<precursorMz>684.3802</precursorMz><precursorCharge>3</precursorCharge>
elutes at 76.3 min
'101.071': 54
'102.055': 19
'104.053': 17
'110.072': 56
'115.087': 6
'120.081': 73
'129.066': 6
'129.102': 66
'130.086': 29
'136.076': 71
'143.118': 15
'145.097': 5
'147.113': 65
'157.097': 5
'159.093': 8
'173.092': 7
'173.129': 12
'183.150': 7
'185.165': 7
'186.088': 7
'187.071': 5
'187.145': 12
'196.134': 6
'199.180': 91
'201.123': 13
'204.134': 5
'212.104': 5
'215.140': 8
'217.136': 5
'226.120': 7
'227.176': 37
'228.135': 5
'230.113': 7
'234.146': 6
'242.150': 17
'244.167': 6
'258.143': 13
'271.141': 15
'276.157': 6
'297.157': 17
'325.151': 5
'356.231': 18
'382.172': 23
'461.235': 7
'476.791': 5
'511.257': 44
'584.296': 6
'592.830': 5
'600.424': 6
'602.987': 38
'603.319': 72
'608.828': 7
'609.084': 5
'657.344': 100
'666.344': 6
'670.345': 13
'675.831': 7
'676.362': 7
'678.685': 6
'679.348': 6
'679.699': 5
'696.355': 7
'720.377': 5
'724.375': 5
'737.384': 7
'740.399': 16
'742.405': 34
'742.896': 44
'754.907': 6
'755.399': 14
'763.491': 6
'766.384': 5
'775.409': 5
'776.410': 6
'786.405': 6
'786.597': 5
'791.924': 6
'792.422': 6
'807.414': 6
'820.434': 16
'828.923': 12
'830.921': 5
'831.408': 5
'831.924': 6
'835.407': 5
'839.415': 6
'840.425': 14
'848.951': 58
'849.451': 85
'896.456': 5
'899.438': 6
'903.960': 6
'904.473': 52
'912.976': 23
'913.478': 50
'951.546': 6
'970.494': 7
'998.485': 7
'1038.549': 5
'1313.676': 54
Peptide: ILQGGVGIPHIRWYGQEK 0.99
Mods: none; Monoisotopic mass: 2050.1112 Da; Error: +3.7 ppm; Matched intensity: 58%; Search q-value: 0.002; Protein match: Casein kinase I isoform alpha (Csnk1a1, Q8BK63); Protein's organism: Mus musculus; Precursor neutral mass: 2050.119 Da; Order taken from the database: G7-I8, P9-Y14, G15-Q16
Peak annotations:
ion	m/z
y1 +K	147.113
y2 +E	276.157
y4 +GQ	461.235
y10	1313.676
y10²⁺	657.344
y12²⁺ +GI	742.405
y13²⁺ +V	791.924
y14²⁺ +G	820.434
y15²⁺ +G	848.951
y16²⁺ +Q	912.976
b2 +IL	227.176
y1-H2O	129.102
y1-NH3	130.086
y2-H2O	258.143
y15-NH3²⁺	840.425
y16-H2O²⁺	903.960
y16-NH3²⁺	904.473
a2	199.180
int. GV	157.097
int. QG	186.088
int. LQ	242.150
int. GGVG	271.141
Q immonium	101.071
E immonium	102.055
H immonium	110.072
Y immonium	136.076
W immonium	159.093
y13²⁺ M+1	792.422
y15²⁺ M+1	849.451
y16²⁺ M+1	913.478

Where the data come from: The sample originates from Mus musculus. Conditions of this sample: strain: C57BL/10J; extract: SDS lysate, MED FASP LysC and trypsin digest. The digestion used trypsin. Instrument: Q Exactive HF (fragmentation by HCD).